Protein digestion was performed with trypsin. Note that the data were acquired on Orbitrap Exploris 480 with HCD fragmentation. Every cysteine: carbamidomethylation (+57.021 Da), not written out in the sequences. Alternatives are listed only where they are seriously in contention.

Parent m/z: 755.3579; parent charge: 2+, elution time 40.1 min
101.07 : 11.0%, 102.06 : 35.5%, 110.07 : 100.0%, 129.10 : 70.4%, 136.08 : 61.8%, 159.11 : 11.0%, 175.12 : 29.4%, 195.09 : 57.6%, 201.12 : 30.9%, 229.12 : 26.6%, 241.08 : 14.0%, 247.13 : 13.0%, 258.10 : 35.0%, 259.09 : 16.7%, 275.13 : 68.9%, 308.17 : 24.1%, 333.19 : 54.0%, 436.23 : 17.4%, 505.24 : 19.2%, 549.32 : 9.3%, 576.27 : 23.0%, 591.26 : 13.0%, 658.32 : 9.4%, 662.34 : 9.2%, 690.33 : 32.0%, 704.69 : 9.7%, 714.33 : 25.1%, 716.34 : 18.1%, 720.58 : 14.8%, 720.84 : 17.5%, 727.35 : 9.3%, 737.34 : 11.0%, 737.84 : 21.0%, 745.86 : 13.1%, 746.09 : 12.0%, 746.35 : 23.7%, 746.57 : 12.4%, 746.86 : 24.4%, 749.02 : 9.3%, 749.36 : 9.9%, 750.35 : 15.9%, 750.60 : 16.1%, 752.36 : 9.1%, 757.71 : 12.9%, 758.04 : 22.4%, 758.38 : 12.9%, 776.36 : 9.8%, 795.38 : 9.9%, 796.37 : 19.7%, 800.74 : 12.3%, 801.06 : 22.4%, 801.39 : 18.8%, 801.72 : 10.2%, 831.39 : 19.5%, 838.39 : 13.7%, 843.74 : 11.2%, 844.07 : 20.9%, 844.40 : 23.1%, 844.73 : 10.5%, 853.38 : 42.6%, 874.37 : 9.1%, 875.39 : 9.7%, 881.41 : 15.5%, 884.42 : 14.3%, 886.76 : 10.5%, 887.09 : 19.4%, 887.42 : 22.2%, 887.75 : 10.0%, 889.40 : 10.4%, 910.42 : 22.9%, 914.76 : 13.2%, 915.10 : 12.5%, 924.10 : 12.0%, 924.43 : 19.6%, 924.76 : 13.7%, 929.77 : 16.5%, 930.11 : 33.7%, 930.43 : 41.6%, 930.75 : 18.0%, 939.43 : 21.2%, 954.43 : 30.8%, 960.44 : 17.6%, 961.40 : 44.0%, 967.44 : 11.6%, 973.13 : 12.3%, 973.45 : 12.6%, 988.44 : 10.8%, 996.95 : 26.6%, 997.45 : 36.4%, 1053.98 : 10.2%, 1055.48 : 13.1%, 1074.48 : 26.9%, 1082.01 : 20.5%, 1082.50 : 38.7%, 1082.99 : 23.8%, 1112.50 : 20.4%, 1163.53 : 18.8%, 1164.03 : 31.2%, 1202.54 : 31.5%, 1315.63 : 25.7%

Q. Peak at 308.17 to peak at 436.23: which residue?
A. The gap amounts to 128.06; the matching residue is glutamine (Q) at residue mass 128.06.

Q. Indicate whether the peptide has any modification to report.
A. No, nothing to report.

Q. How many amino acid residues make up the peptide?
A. It has 13 residues.

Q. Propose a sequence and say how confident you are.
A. GHLQISCPHMSSR
Posterior probability: 99%

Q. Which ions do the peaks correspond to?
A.
mz,ion
101.07,immonium Q
110.07,immonium H
175.12,y1
195.09,b2
308.17,b3
436.23,b4
658.32,y11²⁺
714.33,y6
746.35,parent-H2O²⁺
874.37,y7
961.40,y8
1074.48,y9
1202.54,y10
1315.63,y11
Further peaks fit a co-eluting peptide: HHGTTGVYGIDTDRQQHGTTGGYAGDTGR [z=4] - b2 275.13, y3 333.19, y5 505.24, y6 576.27, b6 591.26, b7 690.33, y8 796.37, y9 853.38, b9 910.42, y10 954.43, y11 1055.48, y12 1112.50